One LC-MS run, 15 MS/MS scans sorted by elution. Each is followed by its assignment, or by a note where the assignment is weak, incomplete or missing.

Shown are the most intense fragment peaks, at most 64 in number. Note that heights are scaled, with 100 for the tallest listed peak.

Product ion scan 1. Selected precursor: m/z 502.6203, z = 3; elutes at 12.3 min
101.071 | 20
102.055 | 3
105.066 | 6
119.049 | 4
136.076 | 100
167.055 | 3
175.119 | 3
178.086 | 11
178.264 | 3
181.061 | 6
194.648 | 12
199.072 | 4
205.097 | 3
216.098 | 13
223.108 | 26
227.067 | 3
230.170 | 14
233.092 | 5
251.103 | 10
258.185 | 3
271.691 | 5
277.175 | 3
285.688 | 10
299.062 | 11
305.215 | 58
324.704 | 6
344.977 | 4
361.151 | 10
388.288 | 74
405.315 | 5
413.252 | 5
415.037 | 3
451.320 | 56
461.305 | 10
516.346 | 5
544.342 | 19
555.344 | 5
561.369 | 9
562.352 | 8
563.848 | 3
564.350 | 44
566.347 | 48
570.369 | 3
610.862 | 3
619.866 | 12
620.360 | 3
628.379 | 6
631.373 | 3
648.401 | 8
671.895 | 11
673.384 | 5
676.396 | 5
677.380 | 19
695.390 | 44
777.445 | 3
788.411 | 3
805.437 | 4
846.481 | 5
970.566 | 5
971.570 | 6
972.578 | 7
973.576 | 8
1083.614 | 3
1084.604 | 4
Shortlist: {"YSQK(+304.21)EDK(+304.21)": "99%"}
Modified residues: a TMTpro tag on K4 and a TMTpro tag on K7 | Precursor error: +0.5 ppm | Order not shown by the fragments: none
Ions assigned: 451.32 y1+, 566.35 y2+, 695.39 y3+, 564.35 y4++, 628.38 y5++, 671.90 y6++, 251.10 b2+, 677.38 y3-H2O+, 555.34 y4-H2O++, 619.87 y5-NH3++, 233.09 b2-H2O+, 361.15 b3-H2O+, 223.11 a2+, 216.10 internal-SQ, 544.34 internal-K(+304.21)E-H2O, 561.37 internal-QK(+304.21), 562.35 internal-K(+304.21)E, 648.40 internal-SQK(+304.21), 777.45 internal-SQK(+304.21)E, 805.44 internal-QK(+304.21)ED, 101.07 imm Q, 102.06 imm E, 136.08 imm Y, 305.22 whole tag

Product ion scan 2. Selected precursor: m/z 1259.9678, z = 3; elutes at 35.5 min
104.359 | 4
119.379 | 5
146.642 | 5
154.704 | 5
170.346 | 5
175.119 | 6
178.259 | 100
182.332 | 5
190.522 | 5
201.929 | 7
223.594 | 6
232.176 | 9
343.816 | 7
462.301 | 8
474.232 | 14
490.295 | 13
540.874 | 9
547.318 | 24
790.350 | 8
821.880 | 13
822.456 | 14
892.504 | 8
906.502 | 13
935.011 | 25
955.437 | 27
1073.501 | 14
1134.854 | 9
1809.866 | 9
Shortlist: {"(+304.21)-GGAGPP(+15.99)GPEGGK(+304.21)GPAGP(+15.99)PGP(+15.99)PGASGSP(+15.99)GLQGMP(+15.99)GER": "10%", "(+304.21)-GGAGP(+15.99)PGPEGGK(+304.21)GPAGPP(+15.99)GP(+15.99)PGASGSP(+15.99)GLQGMP(+15.99)GER": "10%", "(+304.21)-GGAGP(+15.99)PGPEGGK(+304.21)GPAGP(+15.99)PGPP(+15.99)GASGSP(+15.99)GLQGMP(+15.99)GER": "10%"}
The doubt is over which residue is modified.
Ions assigned for the first candidate: 175.12 y1+, 474.23 y4+, 790.35 y7+, 1073.50 y10+, 821.88 y17++, 955.44 y20++, 490.30 b3+, 547.32 b4+, 822.46 b13++, 906.50 b15++, 935.01 b16++, 462.30 a3+

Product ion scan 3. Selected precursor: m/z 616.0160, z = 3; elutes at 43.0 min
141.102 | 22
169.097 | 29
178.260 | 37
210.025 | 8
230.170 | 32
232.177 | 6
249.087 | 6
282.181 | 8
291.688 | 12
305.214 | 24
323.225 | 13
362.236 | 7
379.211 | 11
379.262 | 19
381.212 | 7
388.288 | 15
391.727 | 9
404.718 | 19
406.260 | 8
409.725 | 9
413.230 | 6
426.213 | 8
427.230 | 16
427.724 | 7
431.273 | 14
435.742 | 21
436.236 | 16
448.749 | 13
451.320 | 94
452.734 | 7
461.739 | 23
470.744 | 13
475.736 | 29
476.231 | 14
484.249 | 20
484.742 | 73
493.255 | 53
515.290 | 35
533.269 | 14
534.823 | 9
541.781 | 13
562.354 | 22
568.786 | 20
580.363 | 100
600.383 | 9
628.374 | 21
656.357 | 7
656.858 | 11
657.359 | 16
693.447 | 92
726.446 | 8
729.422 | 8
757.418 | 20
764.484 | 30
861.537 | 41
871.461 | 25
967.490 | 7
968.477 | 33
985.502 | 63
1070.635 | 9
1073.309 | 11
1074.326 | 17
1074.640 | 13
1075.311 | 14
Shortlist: {"(+304.21)-GH(+15.99)LENNPALEK(+304.21)": "90%"}
Modified residues: a TMTpro tag on the N-terminus, oxidation on H2 and a TMTpro tag on K11 | Precursor error: +1.1 ppm | Order not shown by the fragments: none
Ions assigned: 451.32 y1+, 580.36 y2+, 693.45 y3+, 764.48 y4+, 861.54 y5+, 431.27 y5++, 362.24 b1+, 515.29 b2+, 628.37 b3+, 757.42 b4+, 379.21 b4++, 871.46 b5+, 436.24 b5++, 985.50 b6+, 493.26 b6++, 541.78 b7++, 562.35 y2-H2O+, 427.23 b5-H2O++, 427.72 b5-NH3++, 967.49 b6-H2O+, 968.48 b6-NH3+, 484.25 b6-H2O++, 484.74 b6-NH3++, 533.27 b7-NH3++, 568.79 b8-NH3++, 600.38 a3+, 729.42 a4+, 141.10 internal-PA-CO, 169.10 internal-PA, 282.18 internal-PAL, 305.21 whole tag

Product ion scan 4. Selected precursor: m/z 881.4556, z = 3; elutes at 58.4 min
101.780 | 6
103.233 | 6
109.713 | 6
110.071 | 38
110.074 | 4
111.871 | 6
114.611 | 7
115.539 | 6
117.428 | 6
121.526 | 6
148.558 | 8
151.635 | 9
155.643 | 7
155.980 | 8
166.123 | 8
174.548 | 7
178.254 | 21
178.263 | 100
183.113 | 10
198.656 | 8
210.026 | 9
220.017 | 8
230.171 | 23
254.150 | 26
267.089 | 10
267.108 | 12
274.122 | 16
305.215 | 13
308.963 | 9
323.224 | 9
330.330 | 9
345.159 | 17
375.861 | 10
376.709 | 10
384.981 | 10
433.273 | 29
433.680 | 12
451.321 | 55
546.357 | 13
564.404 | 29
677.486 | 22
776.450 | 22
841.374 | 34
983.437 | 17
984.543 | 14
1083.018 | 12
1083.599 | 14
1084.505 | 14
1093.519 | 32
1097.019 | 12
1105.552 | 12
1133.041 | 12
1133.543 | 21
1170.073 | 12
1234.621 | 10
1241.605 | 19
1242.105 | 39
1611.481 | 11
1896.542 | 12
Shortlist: {"(+304.21)-QLTEHAVEGDC(+57.02)DFHILK(+304.21) + a sodium ion in place of a proton (+21.982 Da) (site open)": "90%"}
Ions assigned: 451.32 y1+, 564.40 y2+, 677.49 y3+, 1105.55 y16++, 433.27 b1+, 546.36 b2+, 776.45 b4+, 984.54 b6+, 1083.60 b7+, 1234.62 b8+, 841.37 b12++, 983.44 b14++, 1097.02 y16-NH3++, 110.07 imm H, 305.22 whole tag

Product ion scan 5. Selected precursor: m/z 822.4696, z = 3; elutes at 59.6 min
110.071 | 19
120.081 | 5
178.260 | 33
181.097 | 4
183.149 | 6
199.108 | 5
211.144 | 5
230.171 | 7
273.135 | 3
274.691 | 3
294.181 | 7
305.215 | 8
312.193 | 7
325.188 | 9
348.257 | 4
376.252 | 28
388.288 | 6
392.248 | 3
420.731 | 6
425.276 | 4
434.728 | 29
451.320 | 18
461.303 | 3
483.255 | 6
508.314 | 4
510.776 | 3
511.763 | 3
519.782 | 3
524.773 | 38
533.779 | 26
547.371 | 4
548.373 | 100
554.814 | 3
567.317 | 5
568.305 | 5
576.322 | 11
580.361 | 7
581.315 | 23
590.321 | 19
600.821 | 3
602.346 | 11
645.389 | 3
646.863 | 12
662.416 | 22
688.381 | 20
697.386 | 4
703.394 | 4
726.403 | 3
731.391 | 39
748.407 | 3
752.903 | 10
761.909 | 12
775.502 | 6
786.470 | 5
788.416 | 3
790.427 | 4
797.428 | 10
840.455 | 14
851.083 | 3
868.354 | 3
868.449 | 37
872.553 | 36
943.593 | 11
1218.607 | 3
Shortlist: {"(+304.21)-APEEHPTLLTEAPLNPK(+304.21)": "99%"}
Modified residues: a TMTpro tag on the N-terminus and a TMTpro tag on K17 | Precursor error: +1.9 ppm | Order not shown by the fragments: P2-E3
Ions assigned: 451.32 y1+, 548.37 y2+, 274.69 y2++, 662.42 y3+, 775.50 y4+, 872.55 y5+, 943.59 y6+, 376.25 b1+, 602.35 b3+, 731.39 b4+, 868.45 b5+, 434.73 b5++, 483.26 b6++, 533.78 b7++, 590.32 b8++, 646.86 b9++, 697.39 b10++, 761.91 b11++, 797.43 b12++, 645.39 y3-NH3+, 524.77 b7-H2O++, 581.32 b8-H2O++, 688.38 b10-H2O++, 752.90 b11-H2O++, 788.42 b12-H2O++, 348.26 a1+, 703.39 a4+, 840.46 a5+, 181.10 internal-PT-H2O, 183.15 internal-PL-CO, 199.11 internal-PT, 211.14 internal-PL, 294.18 internal-PTL-H2O, 312.19 internal-PTL, 325.19 internal-PLN, 425.28 internal-PTLL, 110.07 imm H, 305.22 whole tag

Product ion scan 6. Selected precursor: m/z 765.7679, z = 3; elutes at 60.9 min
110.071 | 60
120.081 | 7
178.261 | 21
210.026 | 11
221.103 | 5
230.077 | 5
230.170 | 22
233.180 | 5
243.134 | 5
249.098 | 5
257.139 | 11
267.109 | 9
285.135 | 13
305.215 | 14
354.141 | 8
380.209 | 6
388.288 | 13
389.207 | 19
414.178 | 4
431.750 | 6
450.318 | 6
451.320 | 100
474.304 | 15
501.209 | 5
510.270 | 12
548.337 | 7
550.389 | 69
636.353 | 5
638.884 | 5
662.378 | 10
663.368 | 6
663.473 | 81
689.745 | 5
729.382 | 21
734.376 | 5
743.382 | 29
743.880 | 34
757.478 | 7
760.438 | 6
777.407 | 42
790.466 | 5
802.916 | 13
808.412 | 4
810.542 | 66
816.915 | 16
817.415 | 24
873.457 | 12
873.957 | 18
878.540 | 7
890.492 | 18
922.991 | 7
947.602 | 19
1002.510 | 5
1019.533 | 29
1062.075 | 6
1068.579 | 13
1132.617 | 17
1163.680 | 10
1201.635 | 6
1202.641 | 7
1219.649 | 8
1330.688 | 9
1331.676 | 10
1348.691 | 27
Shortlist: {"NDK(+304.21)DIELSEHFLVK(+304.21)": "99%"}
Modified residues: a TMTpro tag on K3 and a TMTpro tag on K14 | Precursor error: +2.2 ppm | Order not shown by the fragments: N1-D2
Ions assigned: 451.32 y1+, 550.39 y2+, 663.47 y3+, 810.54 y4+, 947.60 y5+, 474.30 y5++, 1163.68 y7+, 638.88 y8++, 230.08 b2+, 662.38 b3+, 777.41 b4+, 389.21 b4++, 890.49 b5+, 1019.53 b6+, 510.27 b6++, 1132.62 b7+, 1219.65 b8+, 1348.69 b9+, 743.38 b10++, 816.92 b11++, 873.46 b12++, 922.99 b13++, 1002.51 b6-NH3+, 1201.64 b8-H2O+, 1330.69 b9-H2O+, 1331.68 b9-NH3+, 734.38 b10-H2O++, 243.13 internal-IE, 249.10 internal-EH-H2O, 257.14 internal-HF-CO, 267.11 internal-EH, 285.14 internal-HF, 354.14 internal-SEH, 414.18 internal-EHF, 501.21 internal-SEHF, 548.34 internal-DK(+304.21), 663.37 internal-DK(+304.21)D, 790.47 internal-K(+304.21)DIE, 110.07 imm H, 120.08 imm F, 305.22 whole tag, 743.88 b10++ 13C, 817.42 b11++ 13C, 873.96 b12++ 13C, 1202.64 b8-H2O+ 13C

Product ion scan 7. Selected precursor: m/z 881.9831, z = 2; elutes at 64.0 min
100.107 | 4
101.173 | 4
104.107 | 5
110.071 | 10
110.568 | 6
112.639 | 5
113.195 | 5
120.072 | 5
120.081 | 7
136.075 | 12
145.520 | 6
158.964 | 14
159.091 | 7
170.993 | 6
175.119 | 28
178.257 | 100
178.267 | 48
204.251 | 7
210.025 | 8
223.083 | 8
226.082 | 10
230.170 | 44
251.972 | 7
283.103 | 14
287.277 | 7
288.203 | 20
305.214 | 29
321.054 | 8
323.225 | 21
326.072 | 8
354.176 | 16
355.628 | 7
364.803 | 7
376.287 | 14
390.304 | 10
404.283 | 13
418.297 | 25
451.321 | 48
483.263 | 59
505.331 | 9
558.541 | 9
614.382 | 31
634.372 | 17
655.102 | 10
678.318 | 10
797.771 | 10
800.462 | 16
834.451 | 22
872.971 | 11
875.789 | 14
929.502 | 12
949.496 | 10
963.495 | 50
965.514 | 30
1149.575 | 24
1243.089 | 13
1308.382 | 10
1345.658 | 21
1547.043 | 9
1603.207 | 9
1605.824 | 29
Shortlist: {"(+304.21)-ISEAEEWYK(+304.21)": "99%"}
Modified residues: a TMTpro tag on the N-terminus and a TMTpro tag on K9 | Precursor error: +4.6 ppm | Order not shown by the fragments: A4-E5
Ions assigned: 451.32 y1+, 614.38 y2+, 800.46 y3+, 929.50 y4+, 1345.66 y8+, 418.30 b1+, 505.33 b2+, 634.37 b3+, 834.45 b5+, 963.50 b6+, 1149.58 b7+, 390.30 a1+, 872.97 precursor-H2O++, 136.08 imm Y, 159.09 imm W, 305.21 whole tag

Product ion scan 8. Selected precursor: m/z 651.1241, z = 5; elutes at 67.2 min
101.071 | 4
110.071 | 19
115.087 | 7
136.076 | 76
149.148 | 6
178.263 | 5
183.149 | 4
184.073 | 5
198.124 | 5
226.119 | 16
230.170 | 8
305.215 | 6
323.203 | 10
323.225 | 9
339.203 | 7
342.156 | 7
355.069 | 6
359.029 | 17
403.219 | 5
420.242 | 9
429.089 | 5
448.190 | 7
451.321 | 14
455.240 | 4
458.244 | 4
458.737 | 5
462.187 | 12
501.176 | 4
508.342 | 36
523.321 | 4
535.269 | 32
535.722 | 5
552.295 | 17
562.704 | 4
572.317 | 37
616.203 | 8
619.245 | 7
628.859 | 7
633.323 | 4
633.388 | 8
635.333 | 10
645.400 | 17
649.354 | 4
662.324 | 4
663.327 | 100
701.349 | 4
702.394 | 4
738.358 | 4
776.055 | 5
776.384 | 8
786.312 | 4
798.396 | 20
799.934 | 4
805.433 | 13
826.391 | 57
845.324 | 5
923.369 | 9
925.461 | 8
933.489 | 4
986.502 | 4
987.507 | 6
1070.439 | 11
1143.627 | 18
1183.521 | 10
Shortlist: {"(+304.21)-DDQYVPQC(+57.02)DDLGHFIPLQC(+57.02)HGK(+304.21) with an M+1 precursor": "95%"}
Modified residues: a TMTpro tag on the N-terminus, carbamidomethylation on C8, carbamidomethylation on C19 and a TMTpro tag on K22 | Order not shown by the fragments: P6-H13, P16-L17
Ions assigned: 451.32 y1+, 508.34 y2+, 645.40 y3+, 323.20 y3++, 805.43 y4+, 403.22 y4++, 933.49 y5+, 1143.63 y7+, 572.32 y7++, 628.86 y8++, 702.39 y9++, 776.06 y17+++, 420.24 b1+, 535.27 b2+, 663.33 b3+, 826.39 b4+, 925.46 b5+, 458.74 y5-NH3++, 635.33 a3+, 798.40 a4+, 198.12 internal-PQ-CO, 226.12 internal-PQ, 339.20 internal-PLQ, 342.16 internal-GHF, 455.24 internal-LGHF, 501.18 internal-PQC(+57.02)D, 616.20 internal-PQC(+57.02)DD, 101.07 imm Q, 110.07 imm H, 136.08 imm Y, 305.22 whole tag, 776.38 y17+++ 13C

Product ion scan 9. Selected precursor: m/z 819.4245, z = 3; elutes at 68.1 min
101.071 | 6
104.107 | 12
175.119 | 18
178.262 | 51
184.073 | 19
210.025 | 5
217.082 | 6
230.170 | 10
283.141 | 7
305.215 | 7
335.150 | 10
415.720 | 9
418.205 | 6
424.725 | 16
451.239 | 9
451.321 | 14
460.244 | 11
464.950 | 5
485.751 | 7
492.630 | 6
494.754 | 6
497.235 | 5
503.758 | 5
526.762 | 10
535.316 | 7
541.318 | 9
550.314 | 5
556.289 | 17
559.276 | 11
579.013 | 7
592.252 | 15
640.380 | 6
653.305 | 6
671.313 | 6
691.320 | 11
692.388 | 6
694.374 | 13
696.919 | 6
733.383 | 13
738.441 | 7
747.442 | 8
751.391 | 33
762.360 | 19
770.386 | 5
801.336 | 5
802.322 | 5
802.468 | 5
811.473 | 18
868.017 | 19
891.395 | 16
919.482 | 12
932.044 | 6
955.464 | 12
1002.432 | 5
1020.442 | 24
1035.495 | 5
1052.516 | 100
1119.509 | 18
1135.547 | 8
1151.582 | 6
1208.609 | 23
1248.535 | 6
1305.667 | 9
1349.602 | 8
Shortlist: {"(+304.21)-SASGSGPASELGVPGQVDFYAR": "90%"}
Modified residues: a TMTpro tag on the N-terminus | Precursor error: +8.6 ppm | Order not shown by the fragments: S1-S3, G4-S5, P7-A8, S9-E10, G15-Q16, F19-A21
Ions assigned: 175.12 y1+, 556.29 y4+, 671.31 y5+, 770.39 y6+, 955.46 y8+, 1052.52 y9+, 526.76 y9++, 1151.58 y10+, 1208.61 y11+, 550.31 b3+, 694.37 b5+, 751.39 b6+, 919.48 b8+, 1135.55 b10+, 1305.67 b12+, 653.31 y5-H2O+, 1035.50 y9-NH3+, 733.38 b6-H2O+, 283.14 internal-PGQ, 497.24 internal-PGQVD, 101.07 imm Q, 305.22 whole tag

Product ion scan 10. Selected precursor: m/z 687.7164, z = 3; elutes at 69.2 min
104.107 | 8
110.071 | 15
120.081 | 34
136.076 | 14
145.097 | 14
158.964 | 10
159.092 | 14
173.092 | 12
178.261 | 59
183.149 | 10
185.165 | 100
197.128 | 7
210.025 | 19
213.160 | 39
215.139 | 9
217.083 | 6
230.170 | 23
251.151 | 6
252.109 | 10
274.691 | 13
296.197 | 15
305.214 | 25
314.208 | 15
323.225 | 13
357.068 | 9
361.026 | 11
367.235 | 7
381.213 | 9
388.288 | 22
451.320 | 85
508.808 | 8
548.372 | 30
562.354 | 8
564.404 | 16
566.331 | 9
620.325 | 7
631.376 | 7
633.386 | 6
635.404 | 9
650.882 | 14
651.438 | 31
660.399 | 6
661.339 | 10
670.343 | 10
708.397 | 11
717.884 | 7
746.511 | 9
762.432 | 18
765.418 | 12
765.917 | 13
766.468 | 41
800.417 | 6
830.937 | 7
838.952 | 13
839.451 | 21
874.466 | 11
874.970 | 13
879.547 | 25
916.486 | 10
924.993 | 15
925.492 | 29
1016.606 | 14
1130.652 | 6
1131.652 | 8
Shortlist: {"VITAFNDGLNHLDSLK(+304.21)": "99%"}
Modified residues: a TMTpro tag on K16 | Precursor error: +2.3 ppm | Order not shown by the fragments: V1-I2, G8-L9
Ions assigned: 451.32 y1+, 564.40 y2+, 651.44 y3+, 766.47 y4+, 879.55 y5+, 1016.61 y6+, 508.81 y6++, 1130.65 y7+, 650.88 y9++, 708.40 y10++, 765.42 y11++, 838.95 y12++, 874.47 y13++, 924.99 y14++, 213.16 b2+, 314.21 b3+, 916.49 y14-NH3++, 296.20 b3-H2O+, 367.24 b4-H2O+, 185.17 a2+, 145.10 internal-TA-CO, 173.09 internal-TA, 197.13 internal-IT-H2O, 215.14 internal-IT, 251.15 internal-HL, 252.11 internal-NH, 110.07 imm H, 120.08 imm F, 305.21 whole tag, 765.92 y11++ 13C, 839.45 y12++ 13C, 874.97 y13++ 13C, 925.49 y14++ 13C, 1131.65 y7+ 13C

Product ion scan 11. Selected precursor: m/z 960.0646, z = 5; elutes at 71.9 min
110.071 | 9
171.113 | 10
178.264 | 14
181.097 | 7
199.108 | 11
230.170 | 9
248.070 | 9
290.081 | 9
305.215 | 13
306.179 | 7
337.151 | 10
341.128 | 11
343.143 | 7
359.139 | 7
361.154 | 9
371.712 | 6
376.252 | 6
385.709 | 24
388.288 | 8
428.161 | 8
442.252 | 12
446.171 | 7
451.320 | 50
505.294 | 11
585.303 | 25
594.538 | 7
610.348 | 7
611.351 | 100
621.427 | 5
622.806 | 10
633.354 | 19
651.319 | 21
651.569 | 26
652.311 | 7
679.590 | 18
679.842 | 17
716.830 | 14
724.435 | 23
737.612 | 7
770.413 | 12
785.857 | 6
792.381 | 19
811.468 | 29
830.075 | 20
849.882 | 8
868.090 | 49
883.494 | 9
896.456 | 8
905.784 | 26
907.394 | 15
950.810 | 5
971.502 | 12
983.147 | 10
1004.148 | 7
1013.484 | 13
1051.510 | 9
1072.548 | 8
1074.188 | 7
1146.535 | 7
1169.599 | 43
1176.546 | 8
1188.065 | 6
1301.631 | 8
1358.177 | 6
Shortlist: {"(+304.21)-AEQHLMC(+57.02)EEHEDEK(+304.21)INIYC(+57.02)LSC(+57.02)EVPTC(+57.02)SLC(+57.02)K(+304.21) with an M+1 precursor": "99%"}
Modified residues: a TMTpro tag on the N-terminus, carbamidomethylation on C7, a TMTpro tag on K14, carbamidomethylation on C19, carbamidomethylation on C22, carbamidomethylation on C27, carbamidomethylation on C30 and a TMTpro tag on K31 | Order not shown by the fragments: M6-E8, H10-E11, E13-K14, Y18-C19, L20-E23
Ions assigned: 451.32 y1+, 611.35 y2+, 306.18 y2++, 724.44 y3+, 811.47 y4+, 971.50 y5+, 1072.55 y6+, 1169.60 y7+, 585.30 y7++, 376.25 b1+, 505.29 b2+, 633.35 b3+, 770.41 b4+, 385.71 b4++, 883.49 b5+, 442.25 b5++, 652.31 b8++, 716.83 b9++, 849.88 b11++, 907.39 b12++, 1188.07 b14++, 792.38 b14+++, 830.08 b15+++, 1301.63 b16++, 868.09 b16+++, 1358.18 b17++, 905.78 b17+++, 1013.48 b19+++, 1176.55 b23+++, 171.11 internal-PT-CO, 181.10 internal-PT-H2O, 199.11 internal-PT, 248.07 internal-SC(+57.02), 290.08 internal-C(+57.02)E, 341.13 internal-PTC(+57.02)-H2O, 343.14 internal-C(+57.02)LS-H2O, 359.14 internal-PTC(+57.02), 361.15 internal-C(+57.02)LS, 446.17 internal-PTC(+57.02)S, 110.07 imm H, 305.22 whole tag

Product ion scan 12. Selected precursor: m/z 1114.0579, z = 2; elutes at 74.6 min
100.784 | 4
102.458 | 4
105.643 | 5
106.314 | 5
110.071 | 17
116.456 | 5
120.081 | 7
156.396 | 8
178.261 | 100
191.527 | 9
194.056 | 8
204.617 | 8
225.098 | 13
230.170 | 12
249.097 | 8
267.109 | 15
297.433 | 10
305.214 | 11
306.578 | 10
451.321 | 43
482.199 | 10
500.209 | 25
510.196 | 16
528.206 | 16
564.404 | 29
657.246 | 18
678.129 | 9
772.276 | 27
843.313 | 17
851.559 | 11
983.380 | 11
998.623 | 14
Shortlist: {"TSDSHEDAGTLDFSSLLK(+304.21)": "90%"}
Modified residues: a TMTpro tag on K18 | Precursor error: +1.6 ppm | Order not shown by the fragments: T1-H5, G9-D12, S14-L16
Ions assigned: 451.32 y1+, 564.40 y2+, 851.56 y5+, 998.62 y6+, 528.21 b5+, 657.25 b6+, 772.28 b7+, 843.31 b8+, 510.20 b5-H2O+, 983.38 b10-H2O+, 500.21 a5+, 225.10 internal-SH, 249.10 internal-HE-H2O, 267.11 internal-HE, 110.07 imm H, 120.08 imm F, 305.21 whole tag

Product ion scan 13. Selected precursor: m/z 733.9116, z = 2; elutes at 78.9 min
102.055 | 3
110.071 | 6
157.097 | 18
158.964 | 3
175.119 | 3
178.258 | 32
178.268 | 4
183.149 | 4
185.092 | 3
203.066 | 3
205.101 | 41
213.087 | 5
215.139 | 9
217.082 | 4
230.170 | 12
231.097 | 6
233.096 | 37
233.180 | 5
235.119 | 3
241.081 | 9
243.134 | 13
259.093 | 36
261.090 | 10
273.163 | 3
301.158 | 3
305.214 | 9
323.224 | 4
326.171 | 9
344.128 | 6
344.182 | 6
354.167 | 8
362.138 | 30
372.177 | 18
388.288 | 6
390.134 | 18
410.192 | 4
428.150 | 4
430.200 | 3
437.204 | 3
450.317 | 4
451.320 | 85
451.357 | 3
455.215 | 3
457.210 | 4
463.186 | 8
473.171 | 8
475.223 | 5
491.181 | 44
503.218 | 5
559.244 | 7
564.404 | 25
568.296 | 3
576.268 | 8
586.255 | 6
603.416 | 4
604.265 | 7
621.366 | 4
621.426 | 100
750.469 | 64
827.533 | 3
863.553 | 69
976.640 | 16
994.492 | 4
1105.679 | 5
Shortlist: {"TMEEILEGLK(+304.21)": "99%"}
Modified residues: a TMTpro tag on K10 | Precursor error: +4.3 ppm | Order not shown by the fragments: T1-M2
Ions assigned: 451.32 y1+, 564.40 y2+, 621.43 y3+, 750.47 y4+, 863.55 y5+, 976.64 y6+, 1105.68 y7+, 233.10 b2+, 362.14 b3+, 491.18 b4+, 604.27 b5+, 603.42 y3-H2O+, 344.13 b3-H2O+, 473.17 b4-H2O+, 586.26 b5-H2O+, 205.10 a2+, 463.19 a4+, 576.27 a5+, 215.14 internal-EI-CO, 231.10 internal-EE-CO, 241.08 internal-EE-H2O, 243.13 internal-EI, 259.09 internal-EE, 261.09 internal-ME, 354.17 internal-EEI-H2O, 372.18 internal-EEI, 390.13 internal-MEE, 503.22 internal-MEEI, 102.06 imm E, 305.21 whole tag

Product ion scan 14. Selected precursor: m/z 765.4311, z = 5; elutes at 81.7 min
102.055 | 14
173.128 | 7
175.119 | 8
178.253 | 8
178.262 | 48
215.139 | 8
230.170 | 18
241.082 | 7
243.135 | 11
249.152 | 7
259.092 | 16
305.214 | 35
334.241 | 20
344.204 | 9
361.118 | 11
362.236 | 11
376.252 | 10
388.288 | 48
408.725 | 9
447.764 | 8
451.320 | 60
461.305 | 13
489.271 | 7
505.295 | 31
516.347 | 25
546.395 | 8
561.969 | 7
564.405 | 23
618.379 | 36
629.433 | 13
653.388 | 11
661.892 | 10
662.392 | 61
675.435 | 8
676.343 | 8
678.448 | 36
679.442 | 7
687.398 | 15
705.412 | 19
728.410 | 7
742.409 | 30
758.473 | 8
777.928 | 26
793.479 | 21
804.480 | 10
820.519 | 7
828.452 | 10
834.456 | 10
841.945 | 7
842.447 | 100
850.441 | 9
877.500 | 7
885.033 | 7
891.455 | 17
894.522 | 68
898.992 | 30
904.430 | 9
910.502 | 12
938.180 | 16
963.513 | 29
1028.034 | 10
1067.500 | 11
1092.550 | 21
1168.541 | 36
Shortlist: {"(+304.21)-AELSEGK(+304.21)C(+57.02)AELEEELK(+304.21)TVTN(+0.98)NLK(+304.21)": "80%", "(+304.21)-AELSEGK(+304.21)C(+57.02)AELEEELK(+304.21)TVTNN(+0.98)LK(+304.21)": "20%"}
The doubt is over which residue is modified.
Ions assigned for the first candidate: 451.32 y1+, 564.41 y2+, 678.45 y3+, 793.48 y4+, 894.52 y5+, 447.76 y5++, 820.52 y9++, 885.03 y10++, 376.25 b1+, 505.30 b2+, 618.38 b3+, 705.41 b4+, 834.46 b5+, 662.39 b7++, 742.41 b8++, 777.93 b9++, 842.45 b10++, 898.99 b11++, 963.51 b12++, 1028.03 b13++, 1092.55 b14++, 910.50 b16+++, 546.40 y2-H2O+, 877.50 y5-NH3+, 687.40 b4-H2O+, 653.39 b7-H2O++, 215.14 internal-EL-CO, 241.08 internal-EE-H2O, 243.14 internal-EL, 259.09 internal-EE, 361.12 internal-C(+57.02)AE, 675.44 internal-ELK(+304.21), 804.48 internal-EELK(+304.21), 102.06 imm E, 305.21 whole tag

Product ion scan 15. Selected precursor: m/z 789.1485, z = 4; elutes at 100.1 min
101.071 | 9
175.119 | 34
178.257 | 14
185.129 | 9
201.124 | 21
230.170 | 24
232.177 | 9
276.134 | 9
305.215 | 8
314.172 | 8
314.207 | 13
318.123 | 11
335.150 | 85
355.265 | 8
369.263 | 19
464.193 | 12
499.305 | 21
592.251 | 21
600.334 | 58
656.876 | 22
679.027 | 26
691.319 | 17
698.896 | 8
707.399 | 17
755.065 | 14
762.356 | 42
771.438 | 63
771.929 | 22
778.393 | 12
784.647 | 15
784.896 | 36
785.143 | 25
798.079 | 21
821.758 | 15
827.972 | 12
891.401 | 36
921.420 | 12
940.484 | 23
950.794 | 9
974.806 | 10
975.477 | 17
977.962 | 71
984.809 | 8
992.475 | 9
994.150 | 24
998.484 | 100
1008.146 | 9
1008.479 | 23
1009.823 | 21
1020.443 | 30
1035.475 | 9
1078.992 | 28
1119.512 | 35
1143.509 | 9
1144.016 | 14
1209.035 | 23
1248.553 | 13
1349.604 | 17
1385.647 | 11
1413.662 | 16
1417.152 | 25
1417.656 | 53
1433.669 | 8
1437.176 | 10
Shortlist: no reliable match

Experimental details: Sample origin: Mus musculus. The sample: material: heart. The proteins had been digested by trypsin. Acquisition: HCD on Orbitrap Fusion Lumos.